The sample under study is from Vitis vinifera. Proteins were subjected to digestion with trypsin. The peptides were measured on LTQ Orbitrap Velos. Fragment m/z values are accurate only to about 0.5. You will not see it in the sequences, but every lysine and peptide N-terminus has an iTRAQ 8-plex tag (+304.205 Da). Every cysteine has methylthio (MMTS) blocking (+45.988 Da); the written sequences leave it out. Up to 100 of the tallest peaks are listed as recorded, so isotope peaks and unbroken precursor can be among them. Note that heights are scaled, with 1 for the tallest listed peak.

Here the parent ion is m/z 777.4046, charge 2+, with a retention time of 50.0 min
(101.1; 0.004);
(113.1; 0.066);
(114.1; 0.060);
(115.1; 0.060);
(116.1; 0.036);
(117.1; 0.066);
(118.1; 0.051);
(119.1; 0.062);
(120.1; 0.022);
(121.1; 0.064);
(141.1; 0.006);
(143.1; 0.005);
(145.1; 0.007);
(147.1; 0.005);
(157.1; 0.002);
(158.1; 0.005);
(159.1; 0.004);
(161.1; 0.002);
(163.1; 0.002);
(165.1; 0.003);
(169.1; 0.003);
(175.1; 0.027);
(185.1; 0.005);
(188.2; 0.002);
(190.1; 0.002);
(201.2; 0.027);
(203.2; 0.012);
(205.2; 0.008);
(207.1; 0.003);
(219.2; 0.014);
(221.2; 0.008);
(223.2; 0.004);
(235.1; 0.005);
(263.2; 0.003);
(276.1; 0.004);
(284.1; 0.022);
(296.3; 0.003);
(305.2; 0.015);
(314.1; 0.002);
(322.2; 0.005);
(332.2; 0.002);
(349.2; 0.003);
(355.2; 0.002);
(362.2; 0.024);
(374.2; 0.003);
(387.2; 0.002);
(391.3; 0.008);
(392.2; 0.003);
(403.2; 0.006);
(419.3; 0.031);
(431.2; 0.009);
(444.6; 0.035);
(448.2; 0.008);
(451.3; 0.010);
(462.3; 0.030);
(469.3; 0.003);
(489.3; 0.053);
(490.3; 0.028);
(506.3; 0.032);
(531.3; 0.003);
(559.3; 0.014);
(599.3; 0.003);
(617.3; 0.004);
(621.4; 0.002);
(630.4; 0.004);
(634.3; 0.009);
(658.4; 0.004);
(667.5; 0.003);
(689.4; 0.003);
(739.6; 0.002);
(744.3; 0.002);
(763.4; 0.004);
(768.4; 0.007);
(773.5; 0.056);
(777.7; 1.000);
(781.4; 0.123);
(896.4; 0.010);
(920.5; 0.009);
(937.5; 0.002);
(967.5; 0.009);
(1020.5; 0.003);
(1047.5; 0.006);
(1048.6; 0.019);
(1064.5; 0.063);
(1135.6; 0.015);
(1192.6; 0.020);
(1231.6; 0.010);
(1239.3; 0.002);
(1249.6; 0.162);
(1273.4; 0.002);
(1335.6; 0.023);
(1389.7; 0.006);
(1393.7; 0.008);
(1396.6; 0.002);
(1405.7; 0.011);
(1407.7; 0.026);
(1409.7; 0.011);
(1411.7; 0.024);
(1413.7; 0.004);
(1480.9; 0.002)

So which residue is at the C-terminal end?
The residue is arginine (R).

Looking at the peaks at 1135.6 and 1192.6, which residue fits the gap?
Subtraction gives 57.0, which matches the residue mass of glycine (G) (57.0).

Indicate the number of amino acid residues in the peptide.
12 residues in total.

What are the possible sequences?
  GGAPADFQPSFR [firm, 99%]

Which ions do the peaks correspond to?
- 158.1: y1-NH3+
- 175.1: y1+
- 305.2: y2-NH3+
- 322.2: y2+
- 362.2: b1+
- 419.3: b2+
- 462.3: a3+
- 489.3: y4-NH3+
- 490.3: b3+
- 506.3: y4+
- 617.3: y5-NH3+
- 630.4: a5+
- 634.3: y5+
- 658.4: b5+
- 763.4: y6-H2O+
- 768.4: prec-H2O++
- 773.5: b6+
- 781.4: y6+
- 896.4: y7+
- 920.5: b7+
- 967.5: y8+
- 1047.5: y9-NH3+
- 1048.6: b8+
- 1064.5: y9+
- 1135.6: y10+
- 1192.6: y11+

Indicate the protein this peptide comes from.
40S ribosomal protein S10-1 (RPS10-1_1, A0A438IZ06), residues 183 to 194 (shared; other genes: 2).